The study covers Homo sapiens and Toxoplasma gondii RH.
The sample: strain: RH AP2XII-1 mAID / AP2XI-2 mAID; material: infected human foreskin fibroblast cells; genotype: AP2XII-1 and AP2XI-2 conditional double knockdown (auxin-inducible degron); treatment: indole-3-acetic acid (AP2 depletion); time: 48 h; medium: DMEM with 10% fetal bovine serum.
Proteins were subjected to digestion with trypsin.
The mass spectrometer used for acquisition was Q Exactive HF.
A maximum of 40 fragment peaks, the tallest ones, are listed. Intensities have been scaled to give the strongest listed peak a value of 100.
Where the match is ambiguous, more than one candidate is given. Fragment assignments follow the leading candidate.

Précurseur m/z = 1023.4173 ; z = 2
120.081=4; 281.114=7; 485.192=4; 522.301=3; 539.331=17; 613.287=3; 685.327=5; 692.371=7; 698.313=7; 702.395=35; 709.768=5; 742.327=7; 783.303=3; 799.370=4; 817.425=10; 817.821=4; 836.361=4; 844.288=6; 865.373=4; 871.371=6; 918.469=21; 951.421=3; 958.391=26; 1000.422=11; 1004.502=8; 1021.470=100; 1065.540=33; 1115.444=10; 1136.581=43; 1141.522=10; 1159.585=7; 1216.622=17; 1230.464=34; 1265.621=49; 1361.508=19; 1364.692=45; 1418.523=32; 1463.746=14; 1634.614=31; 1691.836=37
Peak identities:
| m/z | ion |
|---|---|
| 281.114 | y2 +FD |
| 685.327 | y6 |
| 613.287 | b5 |
| 742.327 | b6 +E |
| 871.371 | b7 +E |
| 1000.422 | b8 +E |
| 1115.444 | b9 +D |
| 1230.464 | b10 +D |
| 1361.508 | b11 +M |
| 1418.523 | b12 +G |
| 709.768 | b12^2+ |
| 783.303 | b13^2+ +F |
| 1634.614 | b14-H2O |
| 817.821 | b14-H2O^2+ |
| 485.192 | internal EEPE |
| 120.081 | immonium F |
Likeliest peptide: KEEPEEEEDDMGFSLFD
Estimated probability: 99%
Modifications: none | Elemental formula: C87H124N18O37S | Calculated mass: 2044.8095 Da | Share of listed intensity explained: 27% | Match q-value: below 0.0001 | Protein match: 60S ribosomal protein P1 (A0A0F6VX85) | Location: 102-118